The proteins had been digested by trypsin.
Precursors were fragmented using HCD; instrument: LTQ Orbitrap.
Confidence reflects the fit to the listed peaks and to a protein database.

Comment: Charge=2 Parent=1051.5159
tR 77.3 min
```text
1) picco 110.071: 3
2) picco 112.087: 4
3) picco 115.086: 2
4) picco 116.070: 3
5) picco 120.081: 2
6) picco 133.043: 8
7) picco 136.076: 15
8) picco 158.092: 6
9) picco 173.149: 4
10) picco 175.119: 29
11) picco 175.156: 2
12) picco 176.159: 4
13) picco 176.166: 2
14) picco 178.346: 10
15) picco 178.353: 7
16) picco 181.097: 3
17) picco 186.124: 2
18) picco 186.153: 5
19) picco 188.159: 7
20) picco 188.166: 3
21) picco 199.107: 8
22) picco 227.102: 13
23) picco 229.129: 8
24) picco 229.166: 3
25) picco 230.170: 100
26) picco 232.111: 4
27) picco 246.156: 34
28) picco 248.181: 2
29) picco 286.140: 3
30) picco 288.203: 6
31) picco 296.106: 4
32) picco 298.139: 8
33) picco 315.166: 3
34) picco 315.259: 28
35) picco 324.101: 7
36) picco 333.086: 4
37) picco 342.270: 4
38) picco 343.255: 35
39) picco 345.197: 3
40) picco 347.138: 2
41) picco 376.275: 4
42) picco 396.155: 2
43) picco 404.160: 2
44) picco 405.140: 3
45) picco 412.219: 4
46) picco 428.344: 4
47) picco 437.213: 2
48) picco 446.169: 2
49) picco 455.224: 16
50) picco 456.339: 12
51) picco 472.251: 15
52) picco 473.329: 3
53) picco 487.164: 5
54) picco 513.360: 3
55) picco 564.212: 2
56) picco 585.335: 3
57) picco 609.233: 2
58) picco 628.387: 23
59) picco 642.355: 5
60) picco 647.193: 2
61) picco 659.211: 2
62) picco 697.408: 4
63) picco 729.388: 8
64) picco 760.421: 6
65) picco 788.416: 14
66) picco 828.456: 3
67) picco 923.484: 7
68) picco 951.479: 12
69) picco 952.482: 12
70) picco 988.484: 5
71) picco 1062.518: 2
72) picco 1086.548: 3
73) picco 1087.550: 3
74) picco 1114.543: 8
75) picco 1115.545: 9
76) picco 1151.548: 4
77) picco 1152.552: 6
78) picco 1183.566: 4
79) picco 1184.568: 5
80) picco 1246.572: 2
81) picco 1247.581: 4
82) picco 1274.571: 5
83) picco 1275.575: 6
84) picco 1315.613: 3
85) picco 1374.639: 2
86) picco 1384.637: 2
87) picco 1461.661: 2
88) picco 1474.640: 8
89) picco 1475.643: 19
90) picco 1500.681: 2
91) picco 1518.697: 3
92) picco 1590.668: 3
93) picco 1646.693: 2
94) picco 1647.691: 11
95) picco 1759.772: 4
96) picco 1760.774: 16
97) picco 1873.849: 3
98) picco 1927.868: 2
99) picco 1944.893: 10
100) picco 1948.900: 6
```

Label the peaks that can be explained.
175.119  y1 +R
246.156  y2 +A
472.251  y4 +PE
585.335  y5 +L
642.355  y6 +G
729.388  y7 +S
828.456  y8 +V
988.484  y9 +C(cam)
1151.548  y10 +Y
1474.640  y12 +C(cam)Y
1646.693  y14 +GD
1759.772  y15 +L
343.255  b1 +(tmt)-I
456.339  b2 +L
513.360  b3 +G
628.387  b4 +D
788.416  b5 +C(cam)
951.479  b6 +Y
1114.543  b7 +Y
1274.571  b8 +C(cam)
158.092  y1-NH3
229.129  y2-NH3
455.224  y4-NH3
315.259  a1
428.344  a2
760.421  a5
923.484  a6
1086.548  a7
1246.572  a8
199.107  int. PE-CO
227.102  int. PE
286.140  int. LGD
296.106  int. C(cam)Y-CO
298.139  int. PEA
324.101  int. C(cam)Y
333.086  int. GDC(cam)
347.138  int. C(cam)VS
404.160  int. C(cam)VSG
446.169  int. LGDC(cam)
487.164  int. C(cam)YY
647.193  int. C(cam)YYC(cam)
112.087  immonium R-NH3
133.043  immonium C(cam)
136.076  immonium Y
230.170  intact tag
952.482  b6 isotope
1087.550  a7 isotope
1115.545  b7 isotope
1152.552  y10 isotope
1275.575  b8 isotope

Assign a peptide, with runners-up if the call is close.
1. (tmt)-ILGDC(cam)YYC(cam)VSGLPEAR, probability 99%

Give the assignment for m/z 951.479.
Ion: b6. m/z: 951.479. Corresponds to the first 6 residues (ILGDCY), charge 1+.